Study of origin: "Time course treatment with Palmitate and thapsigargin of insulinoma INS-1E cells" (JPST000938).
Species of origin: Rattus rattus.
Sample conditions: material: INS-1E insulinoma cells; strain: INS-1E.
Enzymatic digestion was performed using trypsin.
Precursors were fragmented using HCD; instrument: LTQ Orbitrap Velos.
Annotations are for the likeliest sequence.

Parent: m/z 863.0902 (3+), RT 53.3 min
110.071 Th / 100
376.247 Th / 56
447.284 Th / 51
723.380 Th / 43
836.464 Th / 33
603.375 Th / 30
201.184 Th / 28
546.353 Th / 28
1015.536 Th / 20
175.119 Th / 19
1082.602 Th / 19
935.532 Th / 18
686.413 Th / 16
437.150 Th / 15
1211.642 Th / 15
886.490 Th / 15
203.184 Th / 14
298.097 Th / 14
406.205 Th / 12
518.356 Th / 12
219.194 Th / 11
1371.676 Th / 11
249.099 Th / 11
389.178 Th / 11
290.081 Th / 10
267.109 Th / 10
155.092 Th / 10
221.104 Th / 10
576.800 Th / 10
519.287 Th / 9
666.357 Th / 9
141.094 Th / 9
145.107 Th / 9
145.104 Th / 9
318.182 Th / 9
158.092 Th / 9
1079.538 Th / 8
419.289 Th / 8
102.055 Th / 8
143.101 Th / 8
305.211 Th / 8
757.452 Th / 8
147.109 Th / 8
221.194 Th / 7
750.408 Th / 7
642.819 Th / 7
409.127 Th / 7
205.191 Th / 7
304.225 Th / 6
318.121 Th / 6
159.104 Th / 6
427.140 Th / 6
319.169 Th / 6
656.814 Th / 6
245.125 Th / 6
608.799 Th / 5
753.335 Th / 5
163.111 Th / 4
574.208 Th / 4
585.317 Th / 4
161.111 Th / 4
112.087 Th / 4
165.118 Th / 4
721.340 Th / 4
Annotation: 175.119 -> y1 +R | 319.169 -> y3 +GS | 406.205 -> y4 +S | 519.287 -> y5 +I | 666.357 -> y6 +F | 723.380 -> y7 +G | 836.464 -> y8 +I | 935.532 -> y9 +V | 1082.602 -> y10 +F | 1211.642 -> y11 +E | 1371.676 -> y12 +C[+57.0215] | 376.247 -> b1 +[+304.2054]-A | 447.284 -> b2 +A | 546.353 -> b3 +V | 603.375 -> b4 +G | 750.408 -> b5 +M[+15.9949] | 1079.538 -> b8 +AEE | 608.799 -> b9++ +H | 753.335 -> b11++ +C[+57.0215]E | 158.092 -> y1-NH3 | 245.125 -> y2-NH3 | 389.178 -> y4-NH3 | 686.413 -> b5-CH4SO | 757.452 -> b6-CH4SO | 886.490 -> b7-CH4SO | 1015.536 -> b8-CH4SO | 419.289 -> a2 | 518.356 -> a3 | 249.099 -> EH-H2O internal | 267.109 -> EH internal | 290.081 -> C[+57.0215]E internal | 298.097 -> HC[+57.0215] internal | 318.182 -> IGF internal | 409.127 -> EHC[+57.0215]-H2O internal | 427.140 -> EHC[+57.0215] internal | 437.150 -> C[+57.0215]EF internal | 574.208 -> HC[+57.0215]EF internal | 102.055 -> imm(E) | 110.071 -> imm(H) | 112.087 -> imm(R-NH3) | 305.211 -> tag ion
ID: [+304.2054]-AAVGM[+15.9949]AEEHC[+57.0215]EFVIGFISGSR
Estimated probability: 0.99
Could also be: none
Modified residues: an iTRAQ 8-plex tag on the N-terminus, oxidation on M5 and carbamidomethylation on C10; Mass error: -1.0 ppm; Matched intensity: 78%; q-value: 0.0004; Protein match: Uridine 5'-monophosphate synthase (Umps, A0ABK0M2N2); Protein positions: 385-405; Residues whose order the peaks leave open: A6-E8, G19-S20